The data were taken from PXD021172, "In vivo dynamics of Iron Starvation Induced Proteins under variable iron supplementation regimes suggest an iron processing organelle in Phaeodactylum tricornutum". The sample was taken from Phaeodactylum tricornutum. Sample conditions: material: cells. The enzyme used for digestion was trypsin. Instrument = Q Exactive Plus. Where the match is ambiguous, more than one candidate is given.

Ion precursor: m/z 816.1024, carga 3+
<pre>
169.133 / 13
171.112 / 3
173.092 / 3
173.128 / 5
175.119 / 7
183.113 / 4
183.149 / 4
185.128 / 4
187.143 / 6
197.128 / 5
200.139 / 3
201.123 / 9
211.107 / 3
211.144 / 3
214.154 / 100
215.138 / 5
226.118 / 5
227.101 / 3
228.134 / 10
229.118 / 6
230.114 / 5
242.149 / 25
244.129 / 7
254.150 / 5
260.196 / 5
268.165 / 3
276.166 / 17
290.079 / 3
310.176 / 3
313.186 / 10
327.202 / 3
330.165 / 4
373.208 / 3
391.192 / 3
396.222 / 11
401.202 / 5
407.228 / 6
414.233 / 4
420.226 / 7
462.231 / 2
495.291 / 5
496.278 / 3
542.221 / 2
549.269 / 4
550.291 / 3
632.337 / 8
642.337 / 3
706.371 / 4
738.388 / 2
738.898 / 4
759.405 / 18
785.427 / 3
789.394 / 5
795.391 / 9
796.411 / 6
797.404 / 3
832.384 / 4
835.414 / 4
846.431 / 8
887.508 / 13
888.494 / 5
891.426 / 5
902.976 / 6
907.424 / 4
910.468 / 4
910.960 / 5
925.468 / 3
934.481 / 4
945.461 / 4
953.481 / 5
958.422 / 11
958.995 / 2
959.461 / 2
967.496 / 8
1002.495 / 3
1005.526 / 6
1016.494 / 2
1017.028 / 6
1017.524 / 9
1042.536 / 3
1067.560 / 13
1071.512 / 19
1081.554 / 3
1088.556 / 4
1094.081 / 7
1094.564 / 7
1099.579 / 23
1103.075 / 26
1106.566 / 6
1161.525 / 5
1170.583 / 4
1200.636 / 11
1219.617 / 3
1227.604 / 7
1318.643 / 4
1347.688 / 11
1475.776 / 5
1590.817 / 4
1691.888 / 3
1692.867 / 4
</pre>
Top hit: [+57.0215]-AIATVELTDKFTPDKPLEC[+57.0215]LK (likely)
Observed mass: 2445.285 Da
Ion assignments: 173.092 is internal AT, 173.128 is internal TV-CO, 183.113 is internal TV-H2O, 183.149 is internal PL-CO, 185.128 is internal IA, 187.143 is internal LT-CO, 197.128 is internal LT-H2O, 201.123 is internal TV, 211.107 is internal VE-H2O, 211.144 is internal PL, 214.154 is a2, 215.138 is internal LT, 229.118 is internal VE, 242.149 is b2, 244.129 is internal DK, 260.196 is y2, 290.079 is internal EC[+57.0215], 313.186 is b3, 330.165 is internal TVE, 396.222 is b4-H2O, 401.202 is internal ATVE, 414.233 is b4, 420.226 is y3, 495.291 is b5-H2O, 549.269 is y4, 550.291 is y9 2+, 642.337 is b6, 738.388 is y12 2+, 759.405 is y6, 846.431 is y14 2+, 887.508 is y7, 902.976 is y15 2+, 953.481 is b9-H2O, 958.995 is y16-NH3 2+, 967.496 is y16 2+, 1005.526 is b18-NH3 2+, 1017.028 is y17 2+, 1017.524 is y17 2+ iso1, 1067.560 is y18 2+, 1081.554 is y9-H2O, 1094.081 is y19-H2O 2+, 1094.564 is y19-NH3 2+, 1099.579 is b10, 1103.075 is y19 2+, 1200.636 is y10, 1347.688 is y11, 1475.776 is y12, 1590.817 is y13, 1691.888 is y14